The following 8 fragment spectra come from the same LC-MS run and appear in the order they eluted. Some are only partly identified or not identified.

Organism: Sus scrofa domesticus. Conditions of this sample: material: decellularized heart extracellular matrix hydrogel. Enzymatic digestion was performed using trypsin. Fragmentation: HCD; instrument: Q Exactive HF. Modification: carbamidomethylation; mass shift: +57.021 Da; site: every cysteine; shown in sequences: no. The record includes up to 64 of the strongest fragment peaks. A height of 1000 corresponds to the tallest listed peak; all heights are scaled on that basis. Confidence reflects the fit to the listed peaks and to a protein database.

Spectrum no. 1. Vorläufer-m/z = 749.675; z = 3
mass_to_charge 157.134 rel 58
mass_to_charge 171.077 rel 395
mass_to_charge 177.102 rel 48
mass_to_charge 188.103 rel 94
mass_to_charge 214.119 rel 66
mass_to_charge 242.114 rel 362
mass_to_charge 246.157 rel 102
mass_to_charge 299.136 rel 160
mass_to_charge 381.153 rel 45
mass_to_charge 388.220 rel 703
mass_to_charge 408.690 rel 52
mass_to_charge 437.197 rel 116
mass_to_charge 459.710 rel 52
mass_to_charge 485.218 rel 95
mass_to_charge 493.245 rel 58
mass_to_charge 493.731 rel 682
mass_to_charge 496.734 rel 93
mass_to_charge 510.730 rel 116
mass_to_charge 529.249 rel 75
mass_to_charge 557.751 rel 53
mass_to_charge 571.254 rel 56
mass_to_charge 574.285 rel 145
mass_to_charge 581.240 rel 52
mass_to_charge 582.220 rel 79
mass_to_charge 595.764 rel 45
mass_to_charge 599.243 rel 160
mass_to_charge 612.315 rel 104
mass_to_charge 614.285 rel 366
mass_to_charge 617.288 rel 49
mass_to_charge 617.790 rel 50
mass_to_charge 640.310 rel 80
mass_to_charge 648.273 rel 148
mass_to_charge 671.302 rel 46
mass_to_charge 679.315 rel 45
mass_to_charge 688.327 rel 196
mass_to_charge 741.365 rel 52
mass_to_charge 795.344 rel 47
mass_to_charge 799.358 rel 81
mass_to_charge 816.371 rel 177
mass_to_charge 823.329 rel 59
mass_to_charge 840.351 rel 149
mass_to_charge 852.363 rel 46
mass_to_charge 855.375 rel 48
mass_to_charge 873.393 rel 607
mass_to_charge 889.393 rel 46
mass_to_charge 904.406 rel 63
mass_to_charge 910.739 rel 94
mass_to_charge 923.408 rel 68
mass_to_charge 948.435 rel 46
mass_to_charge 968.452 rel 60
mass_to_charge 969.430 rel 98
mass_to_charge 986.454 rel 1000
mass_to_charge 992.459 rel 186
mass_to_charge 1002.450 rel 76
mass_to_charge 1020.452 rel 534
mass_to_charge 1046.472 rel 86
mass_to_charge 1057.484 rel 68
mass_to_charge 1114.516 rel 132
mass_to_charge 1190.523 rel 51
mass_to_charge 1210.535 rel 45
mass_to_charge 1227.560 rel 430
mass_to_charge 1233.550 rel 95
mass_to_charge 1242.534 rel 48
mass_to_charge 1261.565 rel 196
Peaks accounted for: 1020.452 [y_9]; 510.730 [y_9++]; 1227.560 [b_14]; 614.285 [b_14++]; 1002.450 [y_9-H2O]; 1242.534 [y_12-NH3]; 799.358 [b_17-NH3++]; 948.435 [b_21-NH3++]
Interpretation: PSHPGPTGEAGPAARACGSPGCR (45%); else LM[Oxidation]M[Oxidation]NVPGGGPAAVMMMGHSNGR (15%); else none of these (40%)

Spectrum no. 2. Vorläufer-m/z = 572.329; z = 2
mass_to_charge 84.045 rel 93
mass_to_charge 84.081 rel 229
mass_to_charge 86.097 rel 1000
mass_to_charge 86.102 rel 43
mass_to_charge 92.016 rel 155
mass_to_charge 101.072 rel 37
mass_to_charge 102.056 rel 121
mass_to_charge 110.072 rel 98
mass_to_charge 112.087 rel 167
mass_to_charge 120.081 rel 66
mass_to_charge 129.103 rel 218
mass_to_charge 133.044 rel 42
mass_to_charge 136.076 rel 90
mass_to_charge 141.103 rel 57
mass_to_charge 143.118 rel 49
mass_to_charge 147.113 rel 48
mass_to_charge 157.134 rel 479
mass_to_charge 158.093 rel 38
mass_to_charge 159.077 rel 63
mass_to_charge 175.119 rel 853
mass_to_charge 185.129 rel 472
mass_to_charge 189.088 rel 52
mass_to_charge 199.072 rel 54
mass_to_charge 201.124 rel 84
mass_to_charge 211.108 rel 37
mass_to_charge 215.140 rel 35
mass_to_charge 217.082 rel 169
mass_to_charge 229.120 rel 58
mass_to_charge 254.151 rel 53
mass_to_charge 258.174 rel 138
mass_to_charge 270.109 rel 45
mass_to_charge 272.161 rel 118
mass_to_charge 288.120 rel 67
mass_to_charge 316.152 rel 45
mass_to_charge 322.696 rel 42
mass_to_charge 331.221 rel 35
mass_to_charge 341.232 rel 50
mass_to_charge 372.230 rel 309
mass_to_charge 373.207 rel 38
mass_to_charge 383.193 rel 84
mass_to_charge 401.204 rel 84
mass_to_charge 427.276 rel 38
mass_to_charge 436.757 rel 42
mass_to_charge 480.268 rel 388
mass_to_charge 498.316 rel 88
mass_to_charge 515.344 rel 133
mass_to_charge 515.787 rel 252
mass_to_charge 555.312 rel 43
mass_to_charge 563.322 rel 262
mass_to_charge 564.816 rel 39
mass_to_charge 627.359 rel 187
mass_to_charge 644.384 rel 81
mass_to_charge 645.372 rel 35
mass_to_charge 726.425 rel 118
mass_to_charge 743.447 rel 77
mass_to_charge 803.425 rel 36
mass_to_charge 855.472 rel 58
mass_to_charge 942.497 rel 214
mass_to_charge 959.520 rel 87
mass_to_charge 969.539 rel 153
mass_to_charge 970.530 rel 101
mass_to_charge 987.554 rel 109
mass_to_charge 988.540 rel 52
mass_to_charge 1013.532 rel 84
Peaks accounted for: 175.119 [y_1 +R]; 331.221 [y_2 +R]; 515.344 [y_4 +AL]; 644.384 [y_5 +E]; 322.696 [y_5++]; 743.447 [y_6 +V]; 372.230 [y_6++]; 959.520 [y_8 +SE]; 480.268 [y_8++]; 515.787 [y_9++ +A]; 185.129 [b_2 +LA]; 272.161 [b_3 +S]; 401.204 [b_4 +E]; 969.539 [b_9]; 158.093 [y_1-NH3]; 427.276 [y_3-NH3]; 498.316 [y_4-NH3]; 627.359 [y_5-NH3]; 726.425 [y_6-NH3]; 855.472 [y_7-NH3]; 942.497 [y_8-NH3]; 1013.532 [y_9-NH3]; 254.151 [b_3-H2O]; 383.193 [b_4-H2O]; 157.134 [a_2]; 373.207 [a_4]; 563.322 [p-H2O++]; 159.077 [int. AS]; 189.088 [int. SE-CO]; 199.072 [int. SE-H2O]; 201.124 [int. EV-CO]; 211.108 [int. EV-H2O]; 217.082 [int. SE]; 229.120 [int. EV]; 270.109 [int. ASE-H2O]; 288.120 [int. ASE]; 316.152 [int. SEV]; 341.232 [int. ALR]; 84.045 [imm E-H2O]; 86.097 [imm L/I]; 102.056 [imm E]; 112.087 [imm R-NH3]
Interpretation: LASEVEALRR (99%)

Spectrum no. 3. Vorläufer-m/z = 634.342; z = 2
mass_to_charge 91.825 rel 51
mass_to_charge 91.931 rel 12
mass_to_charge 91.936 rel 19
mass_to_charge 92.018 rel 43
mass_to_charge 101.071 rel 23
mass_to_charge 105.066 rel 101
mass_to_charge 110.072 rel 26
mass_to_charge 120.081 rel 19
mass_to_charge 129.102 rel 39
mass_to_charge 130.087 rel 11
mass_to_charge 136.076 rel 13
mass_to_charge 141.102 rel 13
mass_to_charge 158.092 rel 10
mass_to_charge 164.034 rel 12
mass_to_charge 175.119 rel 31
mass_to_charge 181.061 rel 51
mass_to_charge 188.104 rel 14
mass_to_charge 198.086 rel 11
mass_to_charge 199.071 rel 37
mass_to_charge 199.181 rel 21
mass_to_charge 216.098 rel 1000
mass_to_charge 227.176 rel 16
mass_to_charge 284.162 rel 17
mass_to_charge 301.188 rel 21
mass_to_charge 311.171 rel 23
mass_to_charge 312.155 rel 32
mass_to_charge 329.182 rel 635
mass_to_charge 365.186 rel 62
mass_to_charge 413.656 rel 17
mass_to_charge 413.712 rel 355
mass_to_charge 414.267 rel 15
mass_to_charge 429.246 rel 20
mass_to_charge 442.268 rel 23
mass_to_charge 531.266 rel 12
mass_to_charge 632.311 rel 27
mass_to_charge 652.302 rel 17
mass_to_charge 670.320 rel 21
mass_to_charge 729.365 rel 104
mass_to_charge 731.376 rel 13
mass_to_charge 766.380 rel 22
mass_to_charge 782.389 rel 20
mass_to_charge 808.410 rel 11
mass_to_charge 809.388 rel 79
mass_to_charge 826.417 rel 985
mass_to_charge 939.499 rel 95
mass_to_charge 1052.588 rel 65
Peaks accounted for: 175.119 [y_1 +R]; 531.266 [y_4 +QNN]; 632.311 [y_5 +T]; 729.365 [y_6 +P]; 365.186 [y_6++]; 826.417 [y_7 +P]; 413.712 [y_7++]; 939.499 [y_8 +L]; 1052.588 [y_9 +L]; 216.098 [b_2 +SQ]; 329.182 [b_3 +L]; 442.268 [b_4 +L]; 158.092 [y_1-NH3]; 808.410 [y_7-H2O]; 809.388 [y_7-NH3]; 198.086 [b_2-H2O]; 199.071 [b_2-NH3]; 311.171 [b_3-H2O]; 312.155 [b_3-NH3]; 188.104 [a_2]; 301.188 [a_3]; 199.181 [int. LL-CO]; 227.176 [int. LL]; 652.302 [int. PPTQNN]; 101.071 [imm Q]
Interpretation: SQLLPPTQNNR (99%)

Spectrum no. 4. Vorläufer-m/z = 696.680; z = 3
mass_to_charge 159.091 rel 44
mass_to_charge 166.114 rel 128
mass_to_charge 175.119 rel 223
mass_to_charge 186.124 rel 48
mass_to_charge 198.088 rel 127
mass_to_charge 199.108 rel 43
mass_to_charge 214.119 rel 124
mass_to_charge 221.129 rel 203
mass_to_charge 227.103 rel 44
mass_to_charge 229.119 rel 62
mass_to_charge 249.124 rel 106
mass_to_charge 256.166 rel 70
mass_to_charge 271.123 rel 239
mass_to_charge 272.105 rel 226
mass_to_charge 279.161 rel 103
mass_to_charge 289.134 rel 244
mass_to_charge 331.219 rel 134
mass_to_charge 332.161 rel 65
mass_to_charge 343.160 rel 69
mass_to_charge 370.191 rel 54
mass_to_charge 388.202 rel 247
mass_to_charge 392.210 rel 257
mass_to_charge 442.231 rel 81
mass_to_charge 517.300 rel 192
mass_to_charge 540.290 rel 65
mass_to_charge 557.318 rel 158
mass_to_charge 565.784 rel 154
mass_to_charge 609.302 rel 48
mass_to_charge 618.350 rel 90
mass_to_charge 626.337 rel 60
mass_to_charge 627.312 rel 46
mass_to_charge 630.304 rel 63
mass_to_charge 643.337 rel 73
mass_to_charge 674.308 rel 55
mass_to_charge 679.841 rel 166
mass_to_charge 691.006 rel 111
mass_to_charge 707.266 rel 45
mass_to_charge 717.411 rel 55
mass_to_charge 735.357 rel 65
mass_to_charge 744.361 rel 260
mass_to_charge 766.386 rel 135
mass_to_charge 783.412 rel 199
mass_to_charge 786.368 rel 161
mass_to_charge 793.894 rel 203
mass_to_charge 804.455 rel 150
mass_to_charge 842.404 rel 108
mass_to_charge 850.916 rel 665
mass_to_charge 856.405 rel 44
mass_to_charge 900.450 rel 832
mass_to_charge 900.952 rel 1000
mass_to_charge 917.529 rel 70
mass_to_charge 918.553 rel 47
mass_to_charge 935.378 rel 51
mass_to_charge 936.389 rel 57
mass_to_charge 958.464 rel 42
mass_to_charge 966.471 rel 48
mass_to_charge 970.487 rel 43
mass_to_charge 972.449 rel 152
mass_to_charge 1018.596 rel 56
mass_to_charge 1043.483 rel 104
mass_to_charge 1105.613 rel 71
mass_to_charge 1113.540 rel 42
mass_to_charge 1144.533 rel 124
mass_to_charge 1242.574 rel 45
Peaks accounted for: 175.119 [y_1 +R]; 331.219 [y_2 +R]; 166.114 [y_2++]; 557.318 [y_4 +PE]; 279.161 [y_4++]; 783.412 [y_6 +PE]; 392.210 [y_6++]; 565.784 [y_9++ +FAE]; 630.304 [y_10++ +E]; 679.841 [y_11++ +V]; 744.361 [y_12++ +E]; 793.894 [y_13++ +V]; 850.916 [y_14++ +N]; 900.450 [y_15++ +V]; 643.337 [y_16+++ +K]; 289.134 [b_2 +CK]; 388.202 [b_3 +V]; 958.464 [b_8]; 540.290 [y_4-NH3]; 766.386 [y_6-NH3]; 966.471 [y_8-NH3]; 1113.540 [y_9-NH3]; 1242.574 [y_10-NH3]; 735.357 [y_12-H2O++]; 842.404 [y_14-NH3++]; 271.123 [b_2-H2O]; 272.105 [b_2-NH3]; 370.191 [b_3-H2O]; 691.006 [p-NH3+++]; 186.124 [int. VN-CO]; 199.108 [int. EP-CO]; 214.119 [int. VN]; 227.103 [int. EP]; 229.119 [int. VE]; 343.160 [int. NVE]; 442.231 [int. VNVE]; 609.302 [int. PEPER]; 900.952 [y_15++ isotope]
Interpretation: CKVNVEVEFAEPEPERR (99%)

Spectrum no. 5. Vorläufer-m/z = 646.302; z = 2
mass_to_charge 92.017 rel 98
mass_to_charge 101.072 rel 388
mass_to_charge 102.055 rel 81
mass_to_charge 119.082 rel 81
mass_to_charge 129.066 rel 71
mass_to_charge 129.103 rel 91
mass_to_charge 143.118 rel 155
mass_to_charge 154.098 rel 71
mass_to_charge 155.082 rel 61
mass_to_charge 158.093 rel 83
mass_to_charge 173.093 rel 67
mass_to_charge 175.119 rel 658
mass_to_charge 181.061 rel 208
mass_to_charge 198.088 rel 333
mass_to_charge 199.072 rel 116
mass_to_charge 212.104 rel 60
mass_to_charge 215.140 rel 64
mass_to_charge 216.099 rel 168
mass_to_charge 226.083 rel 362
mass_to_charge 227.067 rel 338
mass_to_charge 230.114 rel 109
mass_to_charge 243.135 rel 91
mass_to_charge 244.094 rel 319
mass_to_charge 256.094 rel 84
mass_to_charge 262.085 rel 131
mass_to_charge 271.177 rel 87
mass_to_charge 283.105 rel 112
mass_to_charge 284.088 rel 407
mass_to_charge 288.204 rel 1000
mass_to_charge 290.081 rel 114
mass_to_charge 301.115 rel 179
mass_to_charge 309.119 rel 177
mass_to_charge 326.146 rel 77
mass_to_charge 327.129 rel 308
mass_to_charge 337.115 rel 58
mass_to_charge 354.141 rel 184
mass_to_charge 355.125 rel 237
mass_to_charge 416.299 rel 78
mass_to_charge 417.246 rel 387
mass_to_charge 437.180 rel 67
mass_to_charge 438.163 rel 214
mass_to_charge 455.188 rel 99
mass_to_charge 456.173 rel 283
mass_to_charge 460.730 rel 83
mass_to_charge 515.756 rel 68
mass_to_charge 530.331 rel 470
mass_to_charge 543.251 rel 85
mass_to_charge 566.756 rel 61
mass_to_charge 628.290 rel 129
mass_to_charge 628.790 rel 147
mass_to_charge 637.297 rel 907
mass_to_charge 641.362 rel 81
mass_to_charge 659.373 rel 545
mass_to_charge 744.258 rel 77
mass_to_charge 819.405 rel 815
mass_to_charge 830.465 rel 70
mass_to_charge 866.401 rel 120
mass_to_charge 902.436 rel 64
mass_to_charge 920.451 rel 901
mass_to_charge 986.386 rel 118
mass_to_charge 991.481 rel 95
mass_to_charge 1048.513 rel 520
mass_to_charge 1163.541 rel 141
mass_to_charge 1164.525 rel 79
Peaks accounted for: 175.119 [y_1 +R]; 288.204 [y_2 +I]; 417.246 [y_3 +E]; 530.331 [y_4 +L]; 659.373 [y_5 +E]; 819.405 [y_6 +C]; 920.451 [y_7 +T]; 460.730 [y_7++]; 991.481 [y_8 +A]; 1048.513 [y_9 +G]; 1163.541 [y_10 +D]; 244.094 [b_2 +QD]; 301.115 [b_3 +G]; 158.093 [y_1-NH3]; 271.177 [y_2-NH3]; 641.362 [y_5-H2O]; 902.436 [y_7-H2O]; 515.756 [y_9-H2O++]; 226.083 [b_2-H2O]; 227.067 [b_2-NH3]; 283.105 [b_3-H2O]; 284.088 [b_3-NH3]; 354.141 [b_4-H2O]; 355.125 [b_4-NH3]; 455.188 [b_5-H2O]; 456.173 [b_5-NH3]; 744.258 [b_7-H2O]; 986.386 [b_9-H2O]; 101.072 [a_1]; 216.099 [a_2]; 637.297 [p-H2O++]; 129.066 [int. GA]; 155.082 [int. AT-H2O]; 173.093 [int. AT]; 212.104 [int. GAT-H2O]; 215.140 [int. EL-CO]; 230.114 [int. GAT]; 243.135 [int. EL]; 262.085 [int. TC]; 290.081 [int. CE]; 102.055 [imm E]
Interpretation: QDGATCELEIR (99%)

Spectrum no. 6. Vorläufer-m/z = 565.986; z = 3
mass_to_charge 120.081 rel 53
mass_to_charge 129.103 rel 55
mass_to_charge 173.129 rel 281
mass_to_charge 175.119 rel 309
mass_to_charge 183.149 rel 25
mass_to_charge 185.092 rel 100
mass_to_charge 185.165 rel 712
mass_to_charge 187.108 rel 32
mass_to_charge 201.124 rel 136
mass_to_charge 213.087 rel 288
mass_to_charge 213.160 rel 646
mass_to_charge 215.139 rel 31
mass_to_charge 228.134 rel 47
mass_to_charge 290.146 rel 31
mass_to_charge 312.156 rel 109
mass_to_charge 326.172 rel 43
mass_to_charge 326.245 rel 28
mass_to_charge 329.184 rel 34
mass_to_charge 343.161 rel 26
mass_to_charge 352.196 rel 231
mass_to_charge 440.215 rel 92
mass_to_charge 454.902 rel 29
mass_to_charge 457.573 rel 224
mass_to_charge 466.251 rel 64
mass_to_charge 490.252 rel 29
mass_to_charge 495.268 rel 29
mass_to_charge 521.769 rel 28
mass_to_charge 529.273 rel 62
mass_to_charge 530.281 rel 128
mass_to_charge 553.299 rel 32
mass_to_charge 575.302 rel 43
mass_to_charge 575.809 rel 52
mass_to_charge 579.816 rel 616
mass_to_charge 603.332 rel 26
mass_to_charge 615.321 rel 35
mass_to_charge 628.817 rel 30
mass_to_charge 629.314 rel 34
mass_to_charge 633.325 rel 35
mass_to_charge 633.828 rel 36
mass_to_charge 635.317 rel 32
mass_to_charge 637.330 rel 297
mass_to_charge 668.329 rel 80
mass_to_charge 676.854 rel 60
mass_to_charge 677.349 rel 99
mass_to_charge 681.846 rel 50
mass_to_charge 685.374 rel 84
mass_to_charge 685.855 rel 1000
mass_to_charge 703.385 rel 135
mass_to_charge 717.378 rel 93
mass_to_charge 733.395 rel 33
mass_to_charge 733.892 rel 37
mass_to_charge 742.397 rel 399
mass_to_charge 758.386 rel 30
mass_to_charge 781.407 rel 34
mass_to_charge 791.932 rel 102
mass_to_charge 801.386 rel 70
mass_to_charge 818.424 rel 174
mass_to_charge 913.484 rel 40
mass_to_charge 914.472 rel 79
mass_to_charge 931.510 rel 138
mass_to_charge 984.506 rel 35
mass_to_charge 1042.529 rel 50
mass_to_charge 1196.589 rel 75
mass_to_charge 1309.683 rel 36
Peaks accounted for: 175.119 [y_1 +R]; 290.146 [y_2 +D]; 703.385 [y_6]; 352.196 [y_6++]; 466.251 [y_8++ +LD]; 530.281 [y_9++ +Q]; 579.816 [y_10++ +V]; 637.330 [y_11++ +D]; 685.855 [y_12++ +P]; 457.573 [y_12+++]; 742.397 [y_13++ +L]; 495.268 [y_13+++]; 791.932 [y_14++ +V]; 213.160 [b_2 +IV]; 326.245 [b_3 +L]; 615.321 [y_5-NH3]; 685.374 [y_6-H2O]; 801.386 [y_7-NH3]; 913.484 [y_8-H2O]; 914.472 [y_8-NH3]; 1042.529 [y_9-NH3]; 521.769 [y_9-NH3++]; 628.817 [y_11-NH3++]; 676.854 [y_12-H2O++]; 677.349 [y_12-NH3++]; 733.395 [y_13-H2O++]; 185.165 [a_2]; 185.092 [int. PD-CO]; 187.108 [int. SV]; 213.087 [int. PD]; 228.134 [int. VQ]; 312.156 [int. PDV]; 326.172 [int. LPD]; 343.161 [int. DVQ]; 440.215 [int. PDVQ]; 553.299 [int. PDVQL]; 668.329 [int. PDVQLD]; 629.314 [y_11-NH3++ isotope]; 733.892 [y_13-H2O++ isotope]
Interpretation: IVLPDVQLDASVRDR (99%)

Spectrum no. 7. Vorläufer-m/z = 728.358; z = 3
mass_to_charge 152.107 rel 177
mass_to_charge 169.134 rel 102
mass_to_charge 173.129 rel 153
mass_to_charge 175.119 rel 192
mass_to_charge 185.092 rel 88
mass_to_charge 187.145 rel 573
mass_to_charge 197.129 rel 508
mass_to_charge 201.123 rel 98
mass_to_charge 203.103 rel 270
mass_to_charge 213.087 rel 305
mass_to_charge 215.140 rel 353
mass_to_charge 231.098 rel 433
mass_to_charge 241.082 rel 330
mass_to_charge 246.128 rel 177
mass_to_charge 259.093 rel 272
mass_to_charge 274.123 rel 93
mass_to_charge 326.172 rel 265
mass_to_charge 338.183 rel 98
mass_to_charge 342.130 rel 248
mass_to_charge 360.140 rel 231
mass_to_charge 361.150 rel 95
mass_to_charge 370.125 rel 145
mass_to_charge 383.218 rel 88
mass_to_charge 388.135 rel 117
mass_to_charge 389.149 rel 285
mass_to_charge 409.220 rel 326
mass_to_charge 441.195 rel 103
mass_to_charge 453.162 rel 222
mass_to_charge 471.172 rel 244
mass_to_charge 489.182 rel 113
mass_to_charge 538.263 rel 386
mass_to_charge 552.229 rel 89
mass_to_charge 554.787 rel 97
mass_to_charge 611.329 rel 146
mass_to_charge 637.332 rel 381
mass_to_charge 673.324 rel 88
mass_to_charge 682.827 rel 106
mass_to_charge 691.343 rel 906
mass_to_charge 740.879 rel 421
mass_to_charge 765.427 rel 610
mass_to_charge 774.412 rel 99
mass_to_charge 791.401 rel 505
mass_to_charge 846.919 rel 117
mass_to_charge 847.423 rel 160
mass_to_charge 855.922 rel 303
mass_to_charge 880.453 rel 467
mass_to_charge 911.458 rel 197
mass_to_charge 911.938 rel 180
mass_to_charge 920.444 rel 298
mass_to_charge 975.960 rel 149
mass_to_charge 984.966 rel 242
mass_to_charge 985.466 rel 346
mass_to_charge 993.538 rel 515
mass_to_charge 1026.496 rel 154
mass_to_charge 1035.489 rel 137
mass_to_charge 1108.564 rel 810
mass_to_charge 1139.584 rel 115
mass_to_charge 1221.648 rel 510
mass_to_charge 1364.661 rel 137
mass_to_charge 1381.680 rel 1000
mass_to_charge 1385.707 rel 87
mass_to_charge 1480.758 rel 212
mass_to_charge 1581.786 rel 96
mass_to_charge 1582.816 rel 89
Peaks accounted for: 175.119 [y_1 +R]; 338.183 [y_2 +Y]; 409.220 [y_3 +A]; 538.263 [y_4 +E]; 637.332 [y_5 +V]; 765.427 [y_6 +K]; 383.218 [y_6++]; 880.453 [y_7 +D]; 993.538 [y_8 +L]; 1108.564 [y_9 +D]; 554.787 [y_9++]; 1221.648 [y_10 +L]; 611.329 [y_10++]; 1381.680 [y_11 +C]; 691.343 [y_11++]; 1480.758 [y_12 +V]; 740.879 [y_12++]; 1581.786 [y_13 +T]; 791.401 [y_13++]; 855.922 [y_14++ +E]; 920.444 [y_15++ +E]; 984.966 [y_16++ +E]; 1035.489 [y_17++ +T]; 215.140 [b_2 +LT]; 1364.661 [y_11-NH3]; 682.827 [y_11-NH3++]; 846.919 [y_14-H2O++]; 911.938 [y_15-NH3++]; 975.960 [y_16-H2O++]; 197.129 [b_2-H2O]; 326.172 [b_3-H2O]; 187.145 [a_2]; 173.129 [int. TV-CO]; 201.123 [int. TV]; 203.103 [int. TE-CO]; 213.087 [int. TE-H2O]; 231.098 [int. TE]; 241.082 [int. EE-H2O]; 246.128 [int. CL-CO]; 259.093 [int. EE]; 274.123 [int. CL]; 342.130 [int. TEE-H2O]; 360.140 [int. TEE]; 370.125 [int. EEE-H2O]; 388.135 [int. EEE]; 389.149 [int. CLD]; 489.182 [int. TEEE]; 847.423 [y_14-H2O++ isotope]; 985.466 [y_16++ isotope]
Interpretation: LTEEETVCLDLDKVEAYR (99%)

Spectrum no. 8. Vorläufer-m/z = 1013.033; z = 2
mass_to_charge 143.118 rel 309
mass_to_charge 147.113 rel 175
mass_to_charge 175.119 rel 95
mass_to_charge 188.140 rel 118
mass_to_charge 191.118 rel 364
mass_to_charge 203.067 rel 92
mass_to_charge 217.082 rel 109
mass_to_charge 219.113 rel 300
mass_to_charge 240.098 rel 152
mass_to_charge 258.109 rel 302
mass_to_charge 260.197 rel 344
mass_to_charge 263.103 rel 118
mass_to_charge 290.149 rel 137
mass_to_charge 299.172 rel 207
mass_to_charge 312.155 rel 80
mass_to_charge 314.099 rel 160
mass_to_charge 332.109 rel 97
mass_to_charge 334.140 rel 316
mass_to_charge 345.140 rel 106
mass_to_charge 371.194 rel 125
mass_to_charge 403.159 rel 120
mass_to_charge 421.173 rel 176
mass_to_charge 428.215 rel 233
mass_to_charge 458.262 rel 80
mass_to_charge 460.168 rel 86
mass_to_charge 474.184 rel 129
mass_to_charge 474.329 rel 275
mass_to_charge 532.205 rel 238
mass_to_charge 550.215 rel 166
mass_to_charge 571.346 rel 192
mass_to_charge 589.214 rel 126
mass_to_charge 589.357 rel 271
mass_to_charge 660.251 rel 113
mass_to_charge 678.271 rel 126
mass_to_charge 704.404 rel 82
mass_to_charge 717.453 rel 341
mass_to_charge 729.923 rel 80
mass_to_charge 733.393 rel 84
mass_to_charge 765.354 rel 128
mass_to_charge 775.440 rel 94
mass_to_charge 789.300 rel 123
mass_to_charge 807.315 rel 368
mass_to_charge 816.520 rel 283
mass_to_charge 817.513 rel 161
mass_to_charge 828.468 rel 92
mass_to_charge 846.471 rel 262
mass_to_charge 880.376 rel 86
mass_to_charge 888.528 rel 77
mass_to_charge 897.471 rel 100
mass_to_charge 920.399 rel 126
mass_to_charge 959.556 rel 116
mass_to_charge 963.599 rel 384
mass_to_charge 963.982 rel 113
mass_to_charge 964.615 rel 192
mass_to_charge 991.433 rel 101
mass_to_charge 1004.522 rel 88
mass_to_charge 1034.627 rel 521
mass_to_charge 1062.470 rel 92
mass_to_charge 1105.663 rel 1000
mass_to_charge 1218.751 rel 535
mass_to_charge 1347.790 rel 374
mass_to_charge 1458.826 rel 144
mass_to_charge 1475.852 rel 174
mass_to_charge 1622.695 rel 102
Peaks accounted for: 147.113 [y_1 +K]; 260.197 [y_2 +L]; 474.329 [y_4 +TI]; 589.357 [y_5 +D]; 717.453 [y_6 +K]; 816.520 [y_7 +V]; 1034.627 [y_9 +AF]; 1105.663 [y_10 +A]; 1218.751 [y_11 +I]; 1347.790 [y_12 +E]; 1475.852 [y_13 +Q]; 846.471 [y_15++ +SE]; 219.113 [b_2 +AF]; 334.140 [b_3 +D]; 421.173 [b_4 +S]; 550.215 [b_5 +E]; 678.271 [b_6 +Q]; 807.315 [b_7 +E]; 920.399 [b_8 +I]; 991.433 [b_9 +A]; 1062.470 [b_10 +A]; 571.346 [y_5-H2O]; 1458.826 [y_13-NH3]; 403.159 [b_4-H2O]; 532.205 [b_5-H2O]; 789.300 [b_7-H2O]; 191.118 [a_2]; 1004.522 [p-NH3++]; 203.067 [int. DS]; 217.082 [int. SE]; 240.098 [int. EQ-H2O]; 258.109 [int. EQ]; 263.103 [int. FD]; 290.149 [int. AAF]; 314.099 [int. DSE-H2O]; 332.109 [int. DSE]; 345.140 [int. SEQ]; 371.194 [int. QEI]; 458.262 [int. KDTI]; 460.168 [int. DSEQ]; 474.184 [int. SEQE]
Interpretation: AFDSEQEIAAFVKDTILK (99%)